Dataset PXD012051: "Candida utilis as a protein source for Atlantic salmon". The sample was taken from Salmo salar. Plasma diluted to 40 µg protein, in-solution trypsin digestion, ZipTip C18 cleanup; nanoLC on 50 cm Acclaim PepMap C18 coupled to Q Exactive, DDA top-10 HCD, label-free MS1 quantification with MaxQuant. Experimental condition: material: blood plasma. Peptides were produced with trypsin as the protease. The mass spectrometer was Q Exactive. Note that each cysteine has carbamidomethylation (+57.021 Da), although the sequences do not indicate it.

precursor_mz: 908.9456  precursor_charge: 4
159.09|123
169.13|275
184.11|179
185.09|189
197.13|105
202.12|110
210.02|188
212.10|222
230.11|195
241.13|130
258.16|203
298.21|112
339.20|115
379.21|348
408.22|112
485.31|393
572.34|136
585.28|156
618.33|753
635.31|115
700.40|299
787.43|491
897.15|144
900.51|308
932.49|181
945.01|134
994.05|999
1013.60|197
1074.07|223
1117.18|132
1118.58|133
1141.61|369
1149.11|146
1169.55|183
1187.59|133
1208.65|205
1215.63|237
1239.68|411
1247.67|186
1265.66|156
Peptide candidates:
#1 WVDGECKDITGPECPAGFIRPPLIMLSVDGFR (low, 60%)
Precursor neutral mass: 3631.753 Da
Explained peaks:
159.09|123 imm W
169.13|275 ?
184.11|179 ?
185.09|189 ?
197.13|105 ?
202.12|110 ?
210.02|188 ?
212.10|222 ?
230.11|195 ?
241.13|130 ?
258.16|203 a2
298.21|112 ?
339.20|115 ?
379.21|348 y3
408.22|112 ?
485.31|393 ?
572.34|136 ?
585.28|156 ?
618.33|753 ?
635.31|115 ?
700.40|299 ?
787.43|491 ?
897.15|144 ?
900.51|308 y16-H2O++
932.49|181 ?
945.01|134 y17++
994.05|999 ?
1013.60|197 ?
1074.07|223 ?
1117.18|132 ?
1118.58|133 ?
1141.61|369 ?
1149.11|146 ?
1169.55|183 ?
1187.59|133 ?
1208.65|205 ?
1215.63|237 ?
1239.68|411 ?
1247.67|186 y11
1265.66|156 y23++